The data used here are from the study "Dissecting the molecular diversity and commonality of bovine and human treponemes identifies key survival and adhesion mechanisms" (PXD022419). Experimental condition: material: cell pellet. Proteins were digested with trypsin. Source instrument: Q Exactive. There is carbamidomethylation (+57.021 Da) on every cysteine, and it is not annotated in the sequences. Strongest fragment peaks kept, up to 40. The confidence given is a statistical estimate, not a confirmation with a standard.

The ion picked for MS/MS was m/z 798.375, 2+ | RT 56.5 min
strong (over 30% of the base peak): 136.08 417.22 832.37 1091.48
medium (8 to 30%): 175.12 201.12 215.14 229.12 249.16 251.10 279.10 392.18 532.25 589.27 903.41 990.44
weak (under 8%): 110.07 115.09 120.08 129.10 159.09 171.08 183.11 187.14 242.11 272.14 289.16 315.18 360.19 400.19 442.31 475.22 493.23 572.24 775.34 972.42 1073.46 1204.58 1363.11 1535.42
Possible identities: {"IDYITSAGWGDGAGGR": "near certain"}
Modified residues: none | Elemental formula: C69H102N20O24 | Calculated mass: 1594.7376 Da | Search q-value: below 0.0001 | Residues whose order the peaks leave open: I1-D2
Ions assigned: [(136.08, "immonium Y"), (159.09, "immonium W"), (175.12, "y1+"), (187.14, "int(IT-CO)"), (201.12, "a2+"), (215.14, "int(IT)"), (229.12, "b2+"), (251.10, "int(DY-CO)"), (272.14, "y3-NH3+"), (279.10, "int(DY)"), (289.16, "y3+"), (360.19, "y4+"), (392.18, "b3+"), (400.19, "y5-NH3+"), (417.22, "y5+"), (493.23, "int(DYIT)"), (532.25, "y6+"), (572.24, "y7-NH3+"), (589.27, "y7+"), (775.34, "y8+"), (832.37, "y9+"), (903.41, "y10+"), (972.42, "y11-H2O+"), (990.44, "y11+"), (1073.46, "y12-H2O+"), (1091.48, "y12+"), (1204.58, "y13+")]